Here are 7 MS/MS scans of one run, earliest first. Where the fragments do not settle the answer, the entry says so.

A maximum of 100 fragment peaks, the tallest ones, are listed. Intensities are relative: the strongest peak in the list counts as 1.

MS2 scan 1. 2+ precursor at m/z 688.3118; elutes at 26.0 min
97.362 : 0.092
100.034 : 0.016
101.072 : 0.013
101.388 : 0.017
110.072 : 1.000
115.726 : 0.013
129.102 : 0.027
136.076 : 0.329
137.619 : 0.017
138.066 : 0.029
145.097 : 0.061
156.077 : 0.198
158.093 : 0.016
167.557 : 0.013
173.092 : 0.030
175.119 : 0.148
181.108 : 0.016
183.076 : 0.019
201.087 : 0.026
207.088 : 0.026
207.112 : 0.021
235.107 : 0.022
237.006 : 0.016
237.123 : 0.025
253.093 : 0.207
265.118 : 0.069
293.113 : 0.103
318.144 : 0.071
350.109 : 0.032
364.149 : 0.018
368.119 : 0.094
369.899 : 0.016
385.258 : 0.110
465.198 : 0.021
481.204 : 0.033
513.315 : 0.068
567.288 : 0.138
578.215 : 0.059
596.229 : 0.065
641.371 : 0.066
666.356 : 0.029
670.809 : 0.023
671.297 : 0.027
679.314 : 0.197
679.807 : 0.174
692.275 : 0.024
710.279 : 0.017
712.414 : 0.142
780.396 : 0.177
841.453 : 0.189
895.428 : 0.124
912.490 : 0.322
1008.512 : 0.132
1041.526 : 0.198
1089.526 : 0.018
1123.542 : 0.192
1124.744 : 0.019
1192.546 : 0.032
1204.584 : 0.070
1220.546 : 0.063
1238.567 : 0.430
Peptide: HN[Deamidated]DLDNVGYTAR
Confidence: confident
Next best: n/a
Modified residues: deamidation on N2; Protein's organism: Paracoccus denitrificans
Annotated peaks: 175.119 = y1, 567.288 = y5, 666.356 = y6, 780.396 = y7, 895.428 = y8, 1008.512 = y9, 1123.542 = y10, 1238.567 = y11, 253.093 = b2, 368.119 = b3, 481.204 = b4, 596.229 = b5, 710.279 = b6, 158.093 = y1-NH3, 1220.546 = y11-H2O, 350.109 = b3-H2O, 578.215 = b5-H2O, 679.314 = p-H2O^2, 679.807 = p-NH3^2, 145.097 = internal TA-CO, 173.092 = internal TA, 237.123 = internal YT-CO, 265.118 = internal YT, 110.072 = Imm-H, 136.076 = Imm-Y

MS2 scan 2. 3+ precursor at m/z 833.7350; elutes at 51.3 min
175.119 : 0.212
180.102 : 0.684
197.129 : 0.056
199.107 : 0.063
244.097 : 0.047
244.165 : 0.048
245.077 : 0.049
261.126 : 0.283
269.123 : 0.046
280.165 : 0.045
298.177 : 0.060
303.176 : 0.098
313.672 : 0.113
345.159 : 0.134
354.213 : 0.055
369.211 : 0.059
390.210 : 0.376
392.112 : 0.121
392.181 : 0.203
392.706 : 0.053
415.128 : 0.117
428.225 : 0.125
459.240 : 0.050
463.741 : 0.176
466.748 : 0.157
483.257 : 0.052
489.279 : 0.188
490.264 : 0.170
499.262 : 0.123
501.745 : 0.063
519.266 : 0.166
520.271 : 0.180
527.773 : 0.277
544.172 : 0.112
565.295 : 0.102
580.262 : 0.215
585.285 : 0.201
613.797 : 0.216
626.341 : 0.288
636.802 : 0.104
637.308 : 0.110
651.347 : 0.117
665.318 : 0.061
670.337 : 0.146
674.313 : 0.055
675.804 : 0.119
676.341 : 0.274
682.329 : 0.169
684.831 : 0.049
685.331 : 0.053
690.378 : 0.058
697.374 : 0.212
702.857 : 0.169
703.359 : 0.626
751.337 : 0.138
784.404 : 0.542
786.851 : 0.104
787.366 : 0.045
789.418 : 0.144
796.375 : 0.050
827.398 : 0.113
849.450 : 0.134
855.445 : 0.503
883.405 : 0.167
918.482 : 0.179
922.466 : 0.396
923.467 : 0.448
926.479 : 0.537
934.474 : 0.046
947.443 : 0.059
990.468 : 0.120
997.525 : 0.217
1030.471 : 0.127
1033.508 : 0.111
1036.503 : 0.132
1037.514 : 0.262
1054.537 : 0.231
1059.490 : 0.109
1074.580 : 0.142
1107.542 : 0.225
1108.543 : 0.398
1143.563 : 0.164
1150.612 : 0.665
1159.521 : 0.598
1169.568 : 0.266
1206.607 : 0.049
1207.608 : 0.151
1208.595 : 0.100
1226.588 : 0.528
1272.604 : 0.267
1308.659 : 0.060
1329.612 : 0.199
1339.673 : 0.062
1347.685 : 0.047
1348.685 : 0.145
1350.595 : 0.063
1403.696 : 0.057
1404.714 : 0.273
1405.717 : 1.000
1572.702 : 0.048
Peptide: GGPGLHYGGSFELGN[Deamidated]GAAASAHVSQR via the M+1 peak
Confidence: fairly confident
Next best: n/a
Modified residues: deamidation on N15; Protein's organism: Paracoccus denitrificans
Annotated peaks: 175.119 = y1, 303.176 = y2, 390.210 = y3, 489.279 = y4, 626.341 = y5, 313.672 = y5^2, 697.374 = y6, 784.404 = y7, 392.706 = y7^2, 855.445 = y8, 428.225 = y8^2, 926.479 = y9, 463.741 = y9^2, 997.525 = y10, 499.262 = y10^2, 1054.537 = y11, 527.773 = y11^2, 1169.568 = y12, 585.285 = y12^2, 1226.588 = y13, 613.797 = y13^2, 1339.673 = y14, 670.337 = y14^2, 990.468 = y20^2, 269.123 = b4, 519.266 = b6, 682.329 = b7, 796.375 = b9, 883.405 = b10, 1030.471 = b11, 1159.521 = b12, 580.262 = b12^2, 1272.604 = b13, 636.802 = b13^2, 1329.612 = b14, 665.318 = b14^2, 751.337 = b16^2, 1572.702 = b17, 786.851 = b17^2, 490.264 = y10-H2O^2, 1037.514 = y11-NH3, 827.398 = p-H2O^3, 520.271 = b6 13C, 637.308 = b13^2 13C

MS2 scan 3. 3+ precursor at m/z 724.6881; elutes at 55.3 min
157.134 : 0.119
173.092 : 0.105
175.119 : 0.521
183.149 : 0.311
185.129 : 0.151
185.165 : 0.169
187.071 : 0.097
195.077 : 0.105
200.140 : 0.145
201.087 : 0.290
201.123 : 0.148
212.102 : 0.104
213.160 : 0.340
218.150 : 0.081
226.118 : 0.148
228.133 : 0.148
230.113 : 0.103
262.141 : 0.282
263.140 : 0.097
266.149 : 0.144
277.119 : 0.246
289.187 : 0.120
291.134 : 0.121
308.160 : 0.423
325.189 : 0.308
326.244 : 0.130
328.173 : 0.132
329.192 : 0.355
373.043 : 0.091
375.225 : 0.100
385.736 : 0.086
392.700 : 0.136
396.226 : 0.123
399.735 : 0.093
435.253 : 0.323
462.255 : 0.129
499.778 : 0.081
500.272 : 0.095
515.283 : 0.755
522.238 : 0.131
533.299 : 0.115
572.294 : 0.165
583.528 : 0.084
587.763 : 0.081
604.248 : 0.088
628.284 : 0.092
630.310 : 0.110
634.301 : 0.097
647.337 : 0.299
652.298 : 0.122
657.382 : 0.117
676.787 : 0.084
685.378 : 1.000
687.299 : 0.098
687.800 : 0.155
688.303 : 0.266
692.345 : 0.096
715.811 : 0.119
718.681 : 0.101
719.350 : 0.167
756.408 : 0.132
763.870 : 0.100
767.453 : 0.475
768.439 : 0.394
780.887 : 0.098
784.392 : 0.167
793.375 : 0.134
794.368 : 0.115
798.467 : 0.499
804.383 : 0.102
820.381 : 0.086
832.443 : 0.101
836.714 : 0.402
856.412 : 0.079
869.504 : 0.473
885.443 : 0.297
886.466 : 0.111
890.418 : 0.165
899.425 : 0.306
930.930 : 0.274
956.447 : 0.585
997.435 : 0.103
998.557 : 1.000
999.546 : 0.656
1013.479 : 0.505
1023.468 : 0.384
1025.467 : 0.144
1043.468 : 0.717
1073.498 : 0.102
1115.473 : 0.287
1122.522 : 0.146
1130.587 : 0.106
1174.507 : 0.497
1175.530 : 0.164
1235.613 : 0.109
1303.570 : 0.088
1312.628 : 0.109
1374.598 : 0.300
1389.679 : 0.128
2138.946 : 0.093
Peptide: GNRPFIIAEMSGN[Deamidated]HNASLDK
Confidence: confident
Next best: n/a
Modified residues: deamidation on N13; Protein's organism: Paracoccus denitrificans
Annotated peaks: 262.141 = y2, 375.225 = y3, 462.255 = y4, 533.299 = y5, 647.337 = y6, 784.392 = y7, 392.700 = y7^2, 899.425 = y8, 956.447 = y9, 1043.468 = y10, 522.238 = y10^2, 1174.507 = y11, 587.763 = y11^2, 1303.570 = y12, 1374.598 = y13, 687.800 = y13^2, 328.173 = b3, 572.294 = b5, 685.378 = b6, 798.467 = b7, 399.735 = b7^2, 869.504 = b8, 435.253 = b8^2, 998.557 = b9, 499.778 = b9^2, 820.381 = b15^2, 1013.479 = b19^2, 515.283 = y5-H2O, 630.310 = y6-NH3, 1025.467 = y10-H2O, 890.418 = b17-H2O^2, 657.382 = a6, 718.681 = p-H2O^3, 157.134 = internal IA-CO, 173.092 = internal AE-CO, 185.129 = internal IA, 201.087 = internal AE, 201.123 = internal SL

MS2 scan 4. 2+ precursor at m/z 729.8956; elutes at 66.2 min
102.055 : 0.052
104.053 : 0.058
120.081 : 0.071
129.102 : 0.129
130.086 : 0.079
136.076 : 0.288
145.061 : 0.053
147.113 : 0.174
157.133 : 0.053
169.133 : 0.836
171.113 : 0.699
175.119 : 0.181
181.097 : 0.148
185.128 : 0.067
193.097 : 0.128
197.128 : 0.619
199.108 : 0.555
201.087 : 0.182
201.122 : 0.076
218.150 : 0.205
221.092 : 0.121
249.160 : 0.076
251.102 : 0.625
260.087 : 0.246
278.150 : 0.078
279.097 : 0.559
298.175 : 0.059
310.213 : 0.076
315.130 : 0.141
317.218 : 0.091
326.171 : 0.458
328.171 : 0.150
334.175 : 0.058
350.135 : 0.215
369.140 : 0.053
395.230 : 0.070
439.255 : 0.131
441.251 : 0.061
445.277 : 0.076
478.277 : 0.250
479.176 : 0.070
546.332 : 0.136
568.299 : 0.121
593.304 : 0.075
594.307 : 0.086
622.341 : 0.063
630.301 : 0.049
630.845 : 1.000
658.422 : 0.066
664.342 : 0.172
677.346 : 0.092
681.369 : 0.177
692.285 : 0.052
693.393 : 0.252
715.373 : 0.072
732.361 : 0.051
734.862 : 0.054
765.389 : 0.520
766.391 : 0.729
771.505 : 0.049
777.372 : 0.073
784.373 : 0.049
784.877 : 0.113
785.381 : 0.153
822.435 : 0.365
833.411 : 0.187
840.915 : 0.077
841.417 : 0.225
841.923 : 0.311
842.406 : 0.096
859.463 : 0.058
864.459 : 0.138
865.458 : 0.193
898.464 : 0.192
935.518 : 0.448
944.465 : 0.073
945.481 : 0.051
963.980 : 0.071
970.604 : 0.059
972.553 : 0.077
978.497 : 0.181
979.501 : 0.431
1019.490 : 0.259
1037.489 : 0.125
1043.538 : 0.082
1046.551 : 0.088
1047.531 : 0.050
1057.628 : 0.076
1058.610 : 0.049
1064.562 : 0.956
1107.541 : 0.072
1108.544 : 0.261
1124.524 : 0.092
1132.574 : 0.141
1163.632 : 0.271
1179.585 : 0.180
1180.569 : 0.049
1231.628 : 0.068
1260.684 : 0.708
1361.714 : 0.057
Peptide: PTPVELEFTQVAK
Confidence: confident
Next best: n/a
Modified residues: none; Protein's organism: Paracoccus denitrificans
Annotated peaks: 147.113 = y1, 218.150 = y2, 317.218 = y3, 445.277 = y4, 693.393 = y6, 822.435 = y7, 935.518 = y8, 1064.562 = y9, 1163.632 = y10, 1260.684 = y11, 630.845 = y11^2, 681.369 = y12^2, 199.108 = b2, 395.230 = b4, 766.391 = b7, 129.102 = y1-H2O, 130.086 = y1-NH3, 201.122 = y2-NH3, 1046.551 = y9-H2O, 1047.531 = y9-NH3, 181.097 = b2-H2O, 278.150 = b3-H2O, 171.113 = a2, 298.175 = internal TPV, 326.171 = internal PVE, 439.255 = internal PVEL, 568.299 = internal PVELE, 102.055 = Imm-E, 120.081 = Imm-F

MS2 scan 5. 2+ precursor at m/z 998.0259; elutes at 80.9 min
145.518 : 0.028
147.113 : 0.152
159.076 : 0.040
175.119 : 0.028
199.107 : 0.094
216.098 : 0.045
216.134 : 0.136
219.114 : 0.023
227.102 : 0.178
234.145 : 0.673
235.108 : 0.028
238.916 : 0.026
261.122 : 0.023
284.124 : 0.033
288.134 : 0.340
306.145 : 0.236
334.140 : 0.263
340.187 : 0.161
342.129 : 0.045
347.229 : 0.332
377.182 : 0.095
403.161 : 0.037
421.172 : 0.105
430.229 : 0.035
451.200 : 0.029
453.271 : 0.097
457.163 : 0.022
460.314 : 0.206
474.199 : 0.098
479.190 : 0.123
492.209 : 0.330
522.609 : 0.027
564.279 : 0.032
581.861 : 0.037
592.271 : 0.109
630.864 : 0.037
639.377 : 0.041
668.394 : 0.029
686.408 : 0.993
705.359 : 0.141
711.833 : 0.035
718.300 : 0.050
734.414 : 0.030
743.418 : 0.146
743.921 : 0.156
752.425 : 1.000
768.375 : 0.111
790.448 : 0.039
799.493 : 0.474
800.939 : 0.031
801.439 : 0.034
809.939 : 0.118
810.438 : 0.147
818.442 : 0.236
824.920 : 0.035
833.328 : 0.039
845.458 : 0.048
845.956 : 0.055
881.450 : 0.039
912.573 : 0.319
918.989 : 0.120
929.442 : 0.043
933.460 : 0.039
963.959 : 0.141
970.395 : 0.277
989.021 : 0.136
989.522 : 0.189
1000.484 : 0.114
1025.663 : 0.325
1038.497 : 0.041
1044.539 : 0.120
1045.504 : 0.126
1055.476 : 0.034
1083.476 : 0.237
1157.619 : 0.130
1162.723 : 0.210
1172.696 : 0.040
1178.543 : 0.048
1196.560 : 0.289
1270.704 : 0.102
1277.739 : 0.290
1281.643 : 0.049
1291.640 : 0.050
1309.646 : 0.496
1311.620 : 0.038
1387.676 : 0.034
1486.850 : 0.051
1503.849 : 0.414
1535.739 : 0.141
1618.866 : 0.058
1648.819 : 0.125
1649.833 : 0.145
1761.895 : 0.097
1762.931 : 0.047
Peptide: ASFADPEN[Deamidated]HIILPEIISK
Confidence: confident
Next best: n/a
Modified residues: deamidation on N8; Protein's organism: Paracoccus denitrificans
Annotated peaks: 147.113 = y1, 234.145 = y2, 347.229 = y3, 460.314 = y4, 686.408 = y6, 799.493 = y7, 912.573 = y8, 1025.663 = y9, 1162.723 = y10, 581.861 = y10^2, 1277.739 = y11, 639.377 = y11^2, 1503.849 = y13, 752.425 = y13^2, 1618.866 = y14, 809.939 = y14^2, 845.458 = y15^2, 918.989 = y16^2, 159.076 = b2, 306.145 = b3, 377.182 = b4, 492.209 = b5, 718.300 = b7, 833.328 = b8, 970.395 = b9, 1083.476 = b10, 1196.560 = b11, 1309.646 = b12, 1535.739 = b14, 768.375 = b14^2, 1648.819 = b15, 824.920 = b15^2, 1761.895 = b16, 881.450 = b16^2, 216.134 = y2-H2O, 668.394 = y6-H2O, 630.864 = y11-NH3^2, 743.418 = y13-H2O^2, 800.939 = y14-H2O^2, 288.134 = b3-H2O, 474.199 = b5-H2O, 1178.543 = b11-H2O, 1291.640 = b12-H2O, 1055.476 = a10, 1281.643 = a12, 989.021 = p-H2O^2, 989.522 = p-NH3^2, 199.107 = internal PE-CO, 219.114 = internal FA, 227.102 = internal PE, 235.108 = internal SF, 284.124 = internal ADP, 334.140 = internal FAD, 340.187 = internal LPE, 342.129 = internal DPE, 421.172 = internal SFAD, 453.271 = internal ILPE, 479.190 = internal PEN[Deamidated]H, 592.271 = internal PEN[Deamidated]HI, 705.359 = internal PEN[Deamidated]HII, 743.921 = y13-H2O^2 13C, 801.439 = y14-H2O^2 13C, 810.438 = y14^2 13C, 845.956 = y15^2 13C, 1649.833 = b15 13C

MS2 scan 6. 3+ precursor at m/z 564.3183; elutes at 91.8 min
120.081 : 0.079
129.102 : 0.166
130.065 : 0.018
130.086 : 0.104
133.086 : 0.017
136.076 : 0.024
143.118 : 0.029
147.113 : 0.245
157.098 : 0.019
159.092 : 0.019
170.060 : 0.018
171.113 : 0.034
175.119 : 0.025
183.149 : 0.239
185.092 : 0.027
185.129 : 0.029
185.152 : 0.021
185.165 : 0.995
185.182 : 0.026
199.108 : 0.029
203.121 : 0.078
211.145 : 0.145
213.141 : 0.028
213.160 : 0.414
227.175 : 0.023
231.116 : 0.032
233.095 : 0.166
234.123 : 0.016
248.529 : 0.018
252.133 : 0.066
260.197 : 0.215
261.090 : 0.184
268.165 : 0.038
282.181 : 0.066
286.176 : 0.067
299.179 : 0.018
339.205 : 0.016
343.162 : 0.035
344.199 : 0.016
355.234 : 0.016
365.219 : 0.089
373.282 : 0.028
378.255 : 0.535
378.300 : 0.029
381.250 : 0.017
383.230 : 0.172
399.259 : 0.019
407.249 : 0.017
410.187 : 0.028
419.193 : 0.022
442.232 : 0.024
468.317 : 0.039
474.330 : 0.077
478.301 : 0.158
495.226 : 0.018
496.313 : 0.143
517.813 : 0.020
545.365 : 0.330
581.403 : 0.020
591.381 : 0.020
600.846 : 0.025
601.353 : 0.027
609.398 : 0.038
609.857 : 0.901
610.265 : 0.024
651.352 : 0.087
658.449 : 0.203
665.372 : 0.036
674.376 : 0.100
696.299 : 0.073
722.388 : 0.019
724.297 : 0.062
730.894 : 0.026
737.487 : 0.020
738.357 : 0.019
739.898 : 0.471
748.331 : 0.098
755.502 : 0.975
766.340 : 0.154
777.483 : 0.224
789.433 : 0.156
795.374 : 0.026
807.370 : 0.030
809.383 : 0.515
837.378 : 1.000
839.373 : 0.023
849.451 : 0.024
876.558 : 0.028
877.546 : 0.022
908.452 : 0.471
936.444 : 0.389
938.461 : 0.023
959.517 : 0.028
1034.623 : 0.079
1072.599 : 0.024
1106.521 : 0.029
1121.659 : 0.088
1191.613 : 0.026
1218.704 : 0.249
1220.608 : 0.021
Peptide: no confident match

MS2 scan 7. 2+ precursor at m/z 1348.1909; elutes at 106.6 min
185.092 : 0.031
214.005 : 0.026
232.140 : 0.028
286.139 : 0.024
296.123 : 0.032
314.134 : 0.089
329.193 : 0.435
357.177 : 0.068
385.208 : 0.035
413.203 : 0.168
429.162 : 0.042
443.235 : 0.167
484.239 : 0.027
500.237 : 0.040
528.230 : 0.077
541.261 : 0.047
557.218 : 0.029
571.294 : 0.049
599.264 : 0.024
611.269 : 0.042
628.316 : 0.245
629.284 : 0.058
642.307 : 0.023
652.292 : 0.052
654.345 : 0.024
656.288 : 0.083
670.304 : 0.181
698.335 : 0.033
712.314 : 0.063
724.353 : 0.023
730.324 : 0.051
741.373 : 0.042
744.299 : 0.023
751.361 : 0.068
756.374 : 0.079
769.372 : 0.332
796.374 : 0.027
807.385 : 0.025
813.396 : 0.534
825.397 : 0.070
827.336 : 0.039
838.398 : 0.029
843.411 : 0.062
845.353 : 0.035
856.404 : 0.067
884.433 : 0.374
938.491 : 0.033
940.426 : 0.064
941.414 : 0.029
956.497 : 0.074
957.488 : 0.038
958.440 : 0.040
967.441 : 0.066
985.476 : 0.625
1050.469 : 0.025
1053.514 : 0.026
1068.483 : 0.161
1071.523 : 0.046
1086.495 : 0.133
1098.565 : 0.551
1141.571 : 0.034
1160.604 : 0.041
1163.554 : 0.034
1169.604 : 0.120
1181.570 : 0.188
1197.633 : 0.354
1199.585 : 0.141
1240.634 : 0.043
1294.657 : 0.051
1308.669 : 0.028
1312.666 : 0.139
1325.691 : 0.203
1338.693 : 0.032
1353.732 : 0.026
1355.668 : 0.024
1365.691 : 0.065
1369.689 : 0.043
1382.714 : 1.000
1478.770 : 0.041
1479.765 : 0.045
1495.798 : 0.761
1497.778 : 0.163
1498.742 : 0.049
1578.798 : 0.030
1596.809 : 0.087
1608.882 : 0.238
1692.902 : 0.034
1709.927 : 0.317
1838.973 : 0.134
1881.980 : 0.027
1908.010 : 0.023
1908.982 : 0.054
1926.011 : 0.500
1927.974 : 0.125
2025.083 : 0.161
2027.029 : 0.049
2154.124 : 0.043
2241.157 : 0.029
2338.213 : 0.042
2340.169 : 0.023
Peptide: AGIDPSEVSETILGQVLTAGQGQNPGR via the M+1 peak
Confidence: confident
Next best: n/a
Modified residues: none; Protein's organism: Paracoccus denitrificans
Annotated peaks: 232.140 = y2, 329.193 = y3, 443.235 = y4, 571.294 = y5, 628.316 = y6, 756.374 = y7, 813.396 = y8, 884.433 = y9, 985.476 = y10, 1098.565 = y11, 1197.633 = y12, 1325.691 = y13, 1382.714 = y14, 1495.798 = y15, 1608.882 = y16, 1838.973 = y18, 1926.011 = y19, 2025.083 = y20, 2154.124 = y21, 2241.157 = y22, 2338.213 = y23, 1169.604 = y23^2, 357.177 = b4, 541.261 = b6, 670.304 = b7, 769.372 = b8, 856.404 = b9, 1086.495 = b11, 1199.585 = b12, 1312.666 = b13, 1369.689 = b14, 1596.809 = b16, 1881.980 = b19, 796.374 = y8-NH3, 1308.669 = y13-NH3, 654.345 = y13-H2O^2, 1365.691 = y14-NH3, 1478.770 = y15-NH3, 1908.982 = y19-NH3, 1160.604 = y23-H2O^2, 652.292 = b7-H2O, 751.361 = b8-H2O, 838.398 = b9-H2O, 967.441 = b10-H2O, 1068.483 = b11-H2O, 1181.570 = b12-H2O, 1294.657 = b13-H2O, 1578.798 = b16-H2O, 642.307 = a7, 741.373 = a8, 1338.693 = p-H2O^2, 185.092 = internal PS, 286.139 = internal GID, 296.123 = internal PSE-H2O, 314.134 = internal PSE, 413.203 = internal IDPS, 429.162 = internal DPSE, 500.237 = internal PSEVS, 1479.765 = y15-NH3 13C

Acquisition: The sample was obtained from Paracoccus denitrificans SD1. The sample: material: cells. enzyme=trypsin. Acquisition: HCD on Orbitrap Exploris 480.